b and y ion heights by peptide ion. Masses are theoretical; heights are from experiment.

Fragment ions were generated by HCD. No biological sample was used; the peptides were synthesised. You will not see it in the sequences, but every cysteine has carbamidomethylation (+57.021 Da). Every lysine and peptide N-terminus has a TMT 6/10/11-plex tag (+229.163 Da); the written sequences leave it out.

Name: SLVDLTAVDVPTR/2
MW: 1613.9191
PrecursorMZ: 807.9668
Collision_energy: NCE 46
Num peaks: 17
175.119 529 y1
276.167 50 y2
317.202 629 b1
373.219 340 y3
430.286 390 b2
472.288 999 y4
529.355 180 b3
587.315 40 y5
644.382 669 b4
686.383 10 y6
757.466 130 b5
858.513 80 b6
929.551 40 b7
971.552 70 y9
1086.579 20 y10
1143.646 30 b9
1185.647 10 y11

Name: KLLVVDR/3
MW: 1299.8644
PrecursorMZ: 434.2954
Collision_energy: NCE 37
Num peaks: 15
175.119 999 y1
290.146 40 y2
294.218 170 b1++
350.760 280 b2++
389.214 70 y3
407.302 649 b3++
456.836 420 b4++
488.283 110 y4
506.370 90 b5++
563.884 360 b6++
587.428 20 b1
601.367 120 y5
700.512 10 b2
714.451 130 y6
813.596 20 b3

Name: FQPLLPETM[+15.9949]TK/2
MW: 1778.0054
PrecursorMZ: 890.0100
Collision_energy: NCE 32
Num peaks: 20
376.276 200 y1
377.239 529 b1
476.255 40 y6++
505.297 999 b2
532.797 10 y7++
602.350 70 b3
624.359 20 y3
715.434 450 b4
725.406 70 y4
828.518 729 b5
854.449 10 y5
925.571 10 b6
951.502 370 y6
1054.613 70 b7
1064.586 60 y7
1155.661 30 b8
1177.670 10 y8
1274.723 190 y9
1402.781 30 y10
1403.744 20 b10

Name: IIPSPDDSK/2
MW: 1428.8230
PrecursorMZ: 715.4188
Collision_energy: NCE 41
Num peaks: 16
343.254 999 b1
376.276 100 y1
395.711 50 y5++
439.227 10 y6++
456.338 440 b2
463.308 440 y2
553.391 10 b3
578.335 190 y3
640.423 50 b4
693.362 40 y4
790.414 280 y5
852.503 20 b6
877.446 90 y6
967.530 30 b7
974.499 420 y7
1087.583 80 y8

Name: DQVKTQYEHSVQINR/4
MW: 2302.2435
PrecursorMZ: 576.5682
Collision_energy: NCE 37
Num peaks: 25
175.119 100 y1
289.162 30 y2
345.197 60 b1
402.246 80 y3
427.236 90 y7++
465.295 230 b4++
473.256 100 b2
515.818 120 b5++
529.956 180 b9+++
530.305 370 y4
558.967 120 b10+++
579.848 539 b6++
591.989 20 b11+++
629.373 320 y5
634.676 40 b12+++
653.692 10 y14+++
661.379 330 b7++
710.385 60 b14+++
716.405 739 y6
725.901 999 b8++
794.430 50 b9++
837.946 20 b10++
853.464 190 y7
982.506 70 y8
1145.570 40 y9

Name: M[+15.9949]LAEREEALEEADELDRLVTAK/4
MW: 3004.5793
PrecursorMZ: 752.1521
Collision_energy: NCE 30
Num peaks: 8
458.811 749 y6++
548.361 500 y3
637.388 999 y9++
730.420 250 y11++
794.941 250 y12++
859.462 250 y13++
866.917 500 b13++
951.523 500 y15++

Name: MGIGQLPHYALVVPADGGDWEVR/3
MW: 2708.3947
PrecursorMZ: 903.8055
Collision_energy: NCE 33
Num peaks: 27
175.119 40 y1
274.187 60 y2
361.211 20 b1
531.316 30 b3
532.300 539 b8++
551.252 50 y10++
588.338 20 b4
589.309 140 y4
613.831 420 b9++
649.350 999 b10++
705.892 849 b11++
716.396 150 b5
755.426 440 b12++
804.960 140 b13++
818.379 200 y7
829.480 320 b6
926.533 10 b7
933.406 30 y8
940.968 10 y17++
1004.443 20 y9
1063.592 20 b8
1101.496 599 y10
1200.564 170 y11
1299.633 90 y12
1412.717 40 y13
1483.754 50 y14
1646.817 20 y15

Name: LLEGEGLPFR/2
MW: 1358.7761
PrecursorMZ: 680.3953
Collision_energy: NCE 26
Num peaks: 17
175.119 599 y1
322.187 20 y2
343.254 819 b1
419.240 270 y3
456.338 420 b2
532.324 30 y4
585.381 659 b3
589.346 999 y5
642.402 70 b4
718.388 30 y6
771.445 809 b5
775.410 659 y7
828.466 260 b6
904.452 350 y8
941.551 969 b7
1017.536 719 y9
1185.672 290 b9